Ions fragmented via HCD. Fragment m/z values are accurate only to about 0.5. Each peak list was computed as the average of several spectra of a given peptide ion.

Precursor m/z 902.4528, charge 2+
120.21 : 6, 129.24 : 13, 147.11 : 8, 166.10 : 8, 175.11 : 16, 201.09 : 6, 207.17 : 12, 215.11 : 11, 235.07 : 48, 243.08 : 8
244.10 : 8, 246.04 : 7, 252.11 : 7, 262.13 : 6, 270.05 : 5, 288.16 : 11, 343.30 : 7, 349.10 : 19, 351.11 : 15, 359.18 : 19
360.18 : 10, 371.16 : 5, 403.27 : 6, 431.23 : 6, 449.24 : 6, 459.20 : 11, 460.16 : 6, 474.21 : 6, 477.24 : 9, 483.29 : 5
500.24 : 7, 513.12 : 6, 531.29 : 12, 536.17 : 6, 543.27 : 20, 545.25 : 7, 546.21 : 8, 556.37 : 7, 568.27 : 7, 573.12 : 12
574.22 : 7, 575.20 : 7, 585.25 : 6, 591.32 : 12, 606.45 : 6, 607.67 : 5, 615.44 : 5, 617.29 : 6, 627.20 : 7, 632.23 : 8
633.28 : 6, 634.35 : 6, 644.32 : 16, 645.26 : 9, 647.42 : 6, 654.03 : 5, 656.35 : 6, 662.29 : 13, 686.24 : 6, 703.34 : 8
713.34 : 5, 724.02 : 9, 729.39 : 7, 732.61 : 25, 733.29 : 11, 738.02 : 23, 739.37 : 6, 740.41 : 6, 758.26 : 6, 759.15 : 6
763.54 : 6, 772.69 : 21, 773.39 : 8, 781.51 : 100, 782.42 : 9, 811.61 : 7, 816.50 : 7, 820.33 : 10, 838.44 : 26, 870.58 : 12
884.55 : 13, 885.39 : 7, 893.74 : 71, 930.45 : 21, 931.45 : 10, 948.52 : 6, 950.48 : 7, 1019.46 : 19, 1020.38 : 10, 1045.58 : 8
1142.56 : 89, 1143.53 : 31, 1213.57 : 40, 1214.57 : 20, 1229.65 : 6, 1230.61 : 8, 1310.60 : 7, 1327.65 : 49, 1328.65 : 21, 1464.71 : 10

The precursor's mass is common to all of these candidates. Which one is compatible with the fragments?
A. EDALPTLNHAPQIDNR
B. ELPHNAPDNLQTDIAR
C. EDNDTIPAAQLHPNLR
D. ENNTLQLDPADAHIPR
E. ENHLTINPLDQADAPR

Answer: B

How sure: 99%
Assigned peaks:
175.11	y1+
215.11	a2+
243.08	b2+
246.04	y2+
359.18	y3+
449.24	a4+
459.20	b4-H2O+
474.21	y4+
477.24	b4+
573.12	b5-H2O+
575.20	y5+
591.32	b5+
634.35	a6+
644.32	b6-H2O+
662.29	b6+
686.24	y6-NH3+
703.34	y6+
733.29	y13++
781.51	y14++
816.50	y7+
893.74	parent-H2O++
930.45	y8+
931.45	y8+ iso1
1045.58	y9+
1142.56	y10+
1143.53	y10+ iso1
1213.57	y11+
1214.57	y11+ iso1
1229.65	b11+
1310.60	y12-NH3+
1327.65	y12+
1328.65	y12+ iso1
1464.71	y13+